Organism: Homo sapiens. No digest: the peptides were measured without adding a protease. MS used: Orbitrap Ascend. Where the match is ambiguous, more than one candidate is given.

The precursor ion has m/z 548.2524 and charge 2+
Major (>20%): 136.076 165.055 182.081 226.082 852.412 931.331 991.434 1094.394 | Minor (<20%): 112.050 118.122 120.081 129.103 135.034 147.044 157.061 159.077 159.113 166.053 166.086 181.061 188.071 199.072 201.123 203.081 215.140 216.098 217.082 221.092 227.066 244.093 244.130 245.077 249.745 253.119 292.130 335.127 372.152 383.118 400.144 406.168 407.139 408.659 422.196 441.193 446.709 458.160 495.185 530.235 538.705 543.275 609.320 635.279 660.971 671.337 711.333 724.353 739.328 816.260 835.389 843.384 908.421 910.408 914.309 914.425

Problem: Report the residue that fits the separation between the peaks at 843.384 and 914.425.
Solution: A difference of 71.041 is observed; it matches alanine (A), residue mass 71.037.

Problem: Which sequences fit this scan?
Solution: NEQDKIDAY
Probability: 0.99

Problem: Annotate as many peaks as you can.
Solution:
182.081: y1
136.076: immonium Y
852.412: y7
226.082: b2-H2O
843.384: b7
835.389: y7-NH3
724.353: y6
216.098: a2
244.093: b2
914.425: b8
253.119: y2
711.333: b6-NH3
422.196: b7++
372.152: b3
227.066: b2-NH3
609.320: y5

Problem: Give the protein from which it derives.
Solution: Transport and Golgi organization protein 1 homolog (MIA3, Q5JRA6), residues 256 to 264.

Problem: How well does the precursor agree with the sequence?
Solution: Expected m/z 548.2513; deviation +2.0 ppm.